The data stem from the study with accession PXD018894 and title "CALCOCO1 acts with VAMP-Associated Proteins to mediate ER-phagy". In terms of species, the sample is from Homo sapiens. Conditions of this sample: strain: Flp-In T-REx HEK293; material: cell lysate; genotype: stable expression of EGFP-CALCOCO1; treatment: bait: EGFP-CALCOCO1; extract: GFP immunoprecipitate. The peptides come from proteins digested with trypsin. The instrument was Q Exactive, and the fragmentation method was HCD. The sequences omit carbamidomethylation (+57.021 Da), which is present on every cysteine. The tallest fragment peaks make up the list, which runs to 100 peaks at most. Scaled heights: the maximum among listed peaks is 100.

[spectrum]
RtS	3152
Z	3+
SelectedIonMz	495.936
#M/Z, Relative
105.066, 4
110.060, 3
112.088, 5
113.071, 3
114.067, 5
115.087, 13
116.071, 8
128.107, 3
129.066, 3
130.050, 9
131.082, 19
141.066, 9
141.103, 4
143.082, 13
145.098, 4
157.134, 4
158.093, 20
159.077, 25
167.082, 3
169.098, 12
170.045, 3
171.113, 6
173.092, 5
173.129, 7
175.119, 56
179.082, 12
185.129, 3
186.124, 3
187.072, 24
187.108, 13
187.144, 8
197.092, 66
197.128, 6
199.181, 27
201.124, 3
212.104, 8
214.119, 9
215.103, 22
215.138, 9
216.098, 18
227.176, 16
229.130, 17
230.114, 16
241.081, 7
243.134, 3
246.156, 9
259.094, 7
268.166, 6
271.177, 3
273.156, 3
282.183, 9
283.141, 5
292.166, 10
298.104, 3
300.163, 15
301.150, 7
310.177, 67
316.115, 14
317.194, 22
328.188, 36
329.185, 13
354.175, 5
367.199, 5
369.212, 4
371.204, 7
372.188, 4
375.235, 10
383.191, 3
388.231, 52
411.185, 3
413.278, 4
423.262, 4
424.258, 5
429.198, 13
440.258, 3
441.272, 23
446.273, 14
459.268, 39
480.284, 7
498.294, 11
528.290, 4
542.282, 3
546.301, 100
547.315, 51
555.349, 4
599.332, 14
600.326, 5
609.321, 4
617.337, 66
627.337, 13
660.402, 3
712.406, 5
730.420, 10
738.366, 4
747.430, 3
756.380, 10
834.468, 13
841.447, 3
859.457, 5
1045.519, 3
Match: (+42.01)-ATLLGEELASAAAAR
How sure: 90%
Other possibilities: none close
Modified residues: acetylation on the N-terminus
Share of listed intensity explained: 76%
Bond coverage: 13 of 14
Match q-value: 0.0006
Protein: Calcium-binding and coiled-coil domain-containing protein 1 (CALCOCO1, Q9P1Z2)
Organism: Homo sapiens
Observed mass: 1484.786 Da
Marked peaks: 175.119 [y(1)] | 246.156 [y(2)] | 317.194 [y(3)] | 388.231 [y(4)] | 459.268 [y(5)] | 546.301 [y(6)] | 617.337 [y(7)] | 730.420 [y(8)] | 859.457 [y(9)] | 215.103 [b(2)] | 328.188 [b(3)] | 441.272 [b(4)] | 498.294 [b(5)] | 627.337 [b(6)] | 756.380 [b(7)] | 158.093 [y(1)-NH3] | 229.130 [y(2)-NH3] | 371.204 [y(4)-NH3] | 528.290 [y(6)-H2O] | 599.332 [y(7)-H2O] | 712.406 [y(8)-H2O] | 841.447 [y(9)-H2O] | 197.092 [b(2)-H2O] | 310.177 [b(3)-H2O] | 423.262 [b(4)-H2O] | 480.284 [b(5)-H2O] | 609.321 [b(6)-H2O] | 738.366 [b(7)-H2O] | 187.108 [a(2)] | 413.278 [a(4)] | 115.087 [internal-AA-CO] | 131.082 [internal-AS-CO] | 141.066 [internal-AS-H2O] | 143.082 [internal-AA] | 157.134 [internal-LA-CO] | 159.077 [internal-AS] | 171.113 [internal-LG] | 185.129 [internal-LA] | 187.072 [internal-GE] | 187.144 [internal-TL-CO] | 197.128 [internal-TL-H2O] | 199.181 [internal-LL-CO] | 212.104 [internal-ASA-H2O] | 214.119 [internal-AAA] | 215.138 [internal-TL] | 227.176 [internal-LL] | 230.114 [internal-ASA] | 241.081 [internal-EE-H2O] | 243.134 [internal-EL] | 259.094 [internal-EE] | 298.104 [internal-GEE-H2O] | 301.150 [internal-ASAA] | 316.115 [internal-GEE] | 429.198 [internal-LGEE] | 112.088 [imm. R-NH3]